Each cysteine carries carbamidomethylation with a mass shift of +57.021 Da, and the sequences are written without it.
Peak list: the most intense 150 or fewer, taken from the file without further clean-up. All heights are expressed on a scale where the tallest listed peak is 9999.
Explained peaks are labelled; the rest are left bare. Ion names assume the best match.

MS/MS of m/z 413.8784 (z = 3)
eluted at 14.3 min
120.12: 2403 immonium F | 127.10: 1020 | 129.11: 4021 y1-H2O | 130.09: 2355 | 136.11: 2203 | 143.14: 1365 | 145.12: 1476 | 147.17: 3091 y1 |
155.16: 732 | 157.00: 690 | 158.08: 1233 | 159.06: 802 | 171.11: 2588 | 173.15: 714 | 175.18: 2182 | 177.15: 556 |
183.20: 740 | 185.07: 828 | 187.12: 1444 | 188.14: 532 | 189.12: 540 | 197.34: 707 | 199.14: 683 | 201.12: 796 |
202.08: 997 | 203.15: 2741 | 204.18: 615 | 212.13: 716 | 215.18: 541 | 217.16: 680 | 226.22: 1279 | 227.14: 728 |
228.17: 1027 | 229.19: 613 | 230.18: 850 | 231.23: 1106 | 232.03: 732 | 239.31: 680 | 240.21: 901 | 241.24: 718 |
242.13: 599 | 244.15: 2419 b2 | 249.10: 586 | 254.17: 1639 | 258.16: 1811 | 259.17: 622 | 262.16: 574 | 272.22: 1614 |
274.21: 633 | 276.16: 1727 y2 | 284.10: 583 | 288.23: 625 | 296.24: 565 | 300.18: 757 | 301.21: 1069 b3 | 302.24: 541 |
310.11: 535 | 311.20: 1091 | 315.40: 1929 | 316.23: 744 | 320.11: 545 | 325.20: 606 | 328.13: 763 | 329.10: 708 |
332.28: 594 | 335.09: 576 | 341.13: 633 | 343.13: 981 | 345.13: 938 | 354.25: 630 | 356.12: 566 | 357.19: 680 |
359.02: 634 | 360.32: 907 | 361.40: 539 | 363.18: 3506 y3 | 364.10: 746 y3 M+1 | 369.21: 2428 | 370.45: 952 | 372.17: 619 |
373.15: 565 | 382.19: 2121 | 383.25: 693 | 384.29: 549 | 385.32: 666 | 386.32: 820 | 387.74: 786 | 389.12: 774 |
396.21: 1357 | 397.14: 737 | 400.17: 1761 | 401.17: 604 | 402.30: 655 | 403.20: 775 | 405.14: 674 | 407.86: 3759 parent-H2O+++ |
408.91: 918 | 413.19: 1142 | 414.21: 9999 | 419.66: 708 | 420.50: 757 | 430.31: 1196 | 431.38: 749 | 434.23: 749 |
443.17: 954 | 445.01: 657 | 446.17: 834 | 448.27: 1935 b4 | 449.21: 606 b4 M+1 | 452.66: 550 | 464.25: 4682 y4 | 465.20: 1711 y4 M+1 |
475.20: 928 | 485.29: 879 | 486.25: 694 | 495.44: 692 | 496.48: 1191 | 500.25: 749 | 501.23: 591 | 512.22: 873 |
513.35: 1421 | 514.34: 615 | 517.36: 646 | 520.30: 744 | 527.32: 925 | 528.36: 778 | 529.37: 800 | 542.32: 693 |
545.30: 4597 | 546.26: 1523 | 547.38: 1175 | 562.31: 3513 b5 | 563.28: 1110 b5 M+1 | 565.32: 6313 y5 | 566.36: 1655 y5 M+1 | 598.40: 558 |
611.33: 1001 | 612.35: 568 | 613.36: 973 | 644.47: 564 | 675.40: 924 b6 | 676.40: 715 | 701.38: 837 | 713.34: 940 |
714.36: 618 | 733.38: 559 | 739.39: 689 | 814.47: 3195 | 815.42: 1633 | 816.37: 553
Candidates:
- KDGFNITTSEK (0.99)
Calculated mass: 1238.6143 Da; Error: -0.7 ppm; Backbone bonds with an ion: 9 of 10; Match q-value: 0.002; Source protein: Titin (TTN, Q8WZ42); Location: 6948-6958

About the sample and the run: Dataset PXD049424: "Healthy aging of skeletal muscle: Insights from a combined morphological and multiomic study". The origin of the sample is Homo sapiens. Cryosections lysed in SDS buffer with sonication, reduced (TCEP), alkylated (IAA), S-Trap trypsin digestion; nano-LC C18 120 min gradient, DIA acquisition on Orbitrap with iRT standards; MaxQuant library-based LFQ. The sample: material: skeletal muscle biopsy; clinical group: healthy (no neuromuscular disorder); extract: whole tissue protein lysate, tryptic digest. Peptides were produced with trypsin as the protease. Precursors were fragmented using HCD; instrument: Orbitrap Fusion Lumos. The fragment scans are low resolution (about ±0.5 m/z).